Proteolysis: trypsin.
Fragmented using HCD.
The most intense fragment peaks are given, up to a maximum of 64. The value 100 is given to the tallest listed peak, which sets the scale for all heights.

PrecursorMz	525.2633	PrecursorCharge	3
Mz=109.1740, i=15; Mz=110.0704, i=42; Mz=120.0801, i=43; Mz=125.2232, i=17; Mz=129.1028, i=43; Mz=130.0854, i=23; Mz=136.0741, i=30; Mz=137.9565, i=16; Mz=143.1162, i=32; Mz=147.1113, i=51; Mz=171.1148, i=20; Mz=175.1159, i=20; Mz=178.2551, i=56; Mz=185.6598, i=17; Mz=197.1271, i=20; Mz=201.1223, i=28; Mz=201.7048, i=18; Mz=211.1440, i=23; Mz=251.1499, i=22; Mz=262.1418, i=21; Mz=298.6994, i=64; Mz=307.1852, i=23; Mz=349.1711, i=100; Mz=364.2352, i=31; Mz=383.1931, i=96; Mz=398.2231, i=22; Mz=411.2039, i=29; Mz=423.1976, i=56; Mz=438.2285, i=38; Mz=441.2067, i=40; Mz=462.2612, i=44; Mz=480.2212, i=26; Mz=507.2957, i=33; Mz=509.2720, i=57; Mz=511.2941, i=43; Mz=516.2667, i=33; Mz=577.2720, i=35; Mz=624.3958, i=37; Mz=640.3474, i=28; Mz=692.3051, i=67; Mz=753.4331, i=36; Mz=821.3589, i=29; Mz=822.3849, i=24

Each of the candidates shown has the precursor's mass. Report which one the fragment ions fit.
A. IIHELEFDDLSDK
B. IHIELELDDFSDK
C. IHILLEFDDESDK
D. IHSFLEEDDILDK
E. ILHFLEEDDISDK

ILHFLEEDDISDK, listed as E. Matched b and y fragment ions: 7 for A, 5 for B, 5 for C, 3 for D and 11 for E.

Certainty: 0.99
Interpreted peaks:
110.0704	immonium H
120.0801	immonium F
129.1028	y1-H2O+
130.0854	y1-NH3+
147.1113	y1+
262.1418	y2+
349.1711	y3+
364.2352	b3+
462.2612	y4+
511.2941	b4+
577.2720	y5+
624.3958	b5+
692.3051	y6+
753.4331	b6+
821.3589	y7+